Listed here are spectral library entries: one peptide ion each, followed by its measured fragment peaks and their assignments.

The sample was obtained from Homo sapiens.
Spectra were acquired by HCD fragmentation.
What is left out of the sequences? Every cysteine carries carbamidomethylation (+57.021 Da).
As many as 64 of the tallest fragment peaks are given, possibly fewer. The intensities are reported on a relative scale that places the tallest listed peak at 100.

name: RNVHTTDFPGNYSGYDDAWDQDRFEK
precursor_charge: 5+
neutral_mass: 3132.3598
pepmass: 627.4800
mz_values: [119.050, 120.082, 129.103, 136.076, 147.114, 155.082, 159.093, 175.120, 193.098, 223.109, 226.083, 241.130, 243.110, 250.120, 251.104, 269.126, 303.216, 322.190, 370.222, 387.167, 404.196, 412.706, 416.197, 450.249, 472.244, 486.242, 507.281, 547.276, 563.274, 579.331, 597.786, 606.302, 620.300, 624.279, 640.319, 655.301, 664.378, 668.303, 675.836, 701.832, 712.811, 733.348, 740.326, 777.427, 779.412, 780.413, 790.859, 791.392, 794.346, 797.360, 815.372, 817.869, 818.370, 822.420, 822.855, 824.407, 841.361, 866.370, 900.907, 937.439, 944.431, 947.907, 971.476, 1123.532]
intensity_values: [7.90, 13.02, 4.41, 100.00, 4.11, 4.01, 6.17, 5.61, 10.15, 4.97, 5.58, 5.33, 5.68, 5.67, 4.67, 40.92, 6.37, 4.14, 5.27, 7.42, 4.09, 17.75, 5.71, 7.59, 11.35, 27.03, 11.68, 5.09, 15.31, 10.10, 14.22, 5.02, 47.71, 4.42, 6.78, 9.30, 6.21, 9.92, 4.60, 7.56, 17.53, 5.96, 8.06, 4.71, 6.81, 8.73, 6.80, 13.53, 8.59, 5.75, 16.42, 7.57, 15.12, 11.44, 45.39, 18.37, 4.53, 30.66, 6.71, 5.62, 4.86, 7.20, 28.15, 4.23]
label: [null, "F immonium", "y1-H2O", "Y immonium", "y1", "int. PG", "W immonium", null, null, "int. YS-CO", null, null, null, null, "int. YS", "int. PGN", null, null, "b3", null, "b7-NH3²⁺", "b7²⁺", "int. FPGN", null, null, "b8²⁺", "b4", null, "b10²⁺", "y4", "y9²⁺", null, "b11²⁺", null, null, "y10²⁺", null, null, null, "b12²⁺", "y11²⁺", null, null, null, null, null, null, null, "y12²⁺", null, null, null, null, "y6", "y13²⁺", "b7", null, "y14²⁺", null, "y7", null, "y15²⁺", "b8", "y8"]
Confidence: 99%

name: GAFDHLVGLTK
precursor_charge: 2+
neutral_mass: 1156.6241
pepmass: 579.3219
mz_values: [110.072, 120.082, 129.066, 129.103, 130.087, 147.114, 212.141, 223.157, 225.099, 230.152, 231.114, 235.084, 248.162, 251.152, 253.095, 263.104, 270.183, 276.136, 332.209, 353.220, 366.180, 371.229, 382.153, 384.245, 400.164, 400.258, 418.268, 441.756, 465.249, 483.202, 499.327, 500.229, 506.288, 513.250, 515.293, 517.338, 520.329, 522.272, 528.223, 570.314, 596.291, 612.318, 612.407, 613.316, 623.297, 630.423, 635.355, 641.307, 669.339, 698.328, 712.380, 740.374, 749.469, 767.483, 769.400, 779.385, 782.425, 797.399, 865.483, 882.503, 883.488, 910.485, 993.530, 1029.574]
intensity_values: [27.88, 100.00, 10.36, 68.60, 45.92, 49.37, 8.11, 9.52, 6.94, 29.20, 6.93, 6.04, 73.63, 22.01, 23.93, 27.12, 9.31, 6.88, 11.69, 7.59, 25.51, 6.23, 8.05, 32.37, 22.30, 9.08, 58.59, 16.91, 7.10, 8.50, 8.23, 26.29, 7.70, 10.03, 17.38, 51.95, 12.85, 7.04, 37.23, 6.11, 9.81, 10.94, 4.47, 28.00, 7.14, 49.00, 10.59, 51.03, 7.21, 8.07, 11.36, 32.15, 7.12, 35.77, 6.80, 5.71, 7.59, 41.02, 6.92, 32.40, 11.48, 25.42, 6.70, 9.60]
label: ["H immonium", "F immonium", "b2", "y1-H2O", "y1-NH3", "y1", null, "int. HL-CO", "int. DH-CO", "y2-H2O", null, null, "y2", "int. HL", "int. DH", "int. FD", "int. LVG", "b3", null, null, "int. DHL", "int. VGLT", null, "y7²⁺", "int. FDH", "y4-H2O", "y4", "y8²⁺", "int. DHLV", null, "y5-H2O", "a5", "y9-H2O²⁺", "int. FDHL", "y9²⁺", "y5", null, null, "b5", "precursor-H2O²⁺", null, null, "y6-H2O", "a6", "b6-H2O", "y6", null, "b6", null, null, "a7", "b7", "y7-H2O", "y7", "a8", "b8-H2O", null, "b8", "y8-NH3", "y8", null, "b9", "b10-H2O", "y9"]
Confidence: 99%

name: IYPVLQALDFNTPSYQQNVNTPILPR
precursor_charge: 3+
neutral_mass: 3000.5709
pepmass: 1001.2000
mz_values: [216.097, 229.118, 237.098, 242.150, 249.159, 255.147, 259.092, 272.172, 277.154, 292.129, 310.211, 358.162, 374.208, 385.255, 438.271, 473.275, 476.212, 509.308, 586.358, 595.393, 622.393, 696.438, 714.416, 737.426, 785.445, 810.484, 813.931, 817.384, 876.493, 898.534, 906.470, 909.554, 939.463, 981.487, 991.988, 992.503, 1019.546, 1023.596, 1032.462, 1078.554, 1097.496, 1099.525, 1100.553, 1118.610, 1134.609, 1141.023, 1151.656, 1197.567, 1243.682, 1262.657, 1279.717, 1280.685, 1317.682, 1371.745, 1375.714, 1376.688, 1500.804, 1518.770, 1529.776, 1601.815, 1609.824, 1626.861, 1627.839, 1764.871]
intensity_values: [13.64, 12.55, 13.50, 23.74, 22.80, 6.57, 12.68, 94.97, 16.65, 6.34, 14.94, 6.43, 6.02, 38.06, 24.44, 6.30, 11.63, 18.76, 11.10, 100.00, 14.10, 34.42, 6.26, 19.14, 11.32, 76.07, 17.29, 15.10, 17.63, 10.19, 12.71, 32.59, 6.37, 10.56, 13.85, 19.79, 11.01, 47.46, 13.78, 13.24, 35.11, 15.49, 6.16, 11.57, 11.22, 14.83, 43.97, 6.49, 10.36, 13.67, 22.14, 13.48, 13.54, 12.73, 14.10, 6.43, 50.88, 11.05, 9.55, 15.12, 13.82, 33.76, 21.88, 10.25]
label: ["int. NT", "int. LD", null, "int. LQ", "a2", "y2-NH3", null, "y2", "b2", "int. YQ", "int. PVL", null, "b3", "y3", "int. PVLQ", "b4", "int. PSYQ", "int. PVLQA", "b5", "y5", "int. PVLQAL", "y6", "b6", null, "b7", "y7", "y14²⁺", null, null, "b8", null, "y8", null, null, null, null, null, "y9", null, null, null, null, "y19-NH3²⁺", null, "y10-NH3", null, "y10", null, null, null, "y11", null, null, null, "b12", null, null, null, null, null, "y14-NH3", "y14", null, null]
Confidence: 99%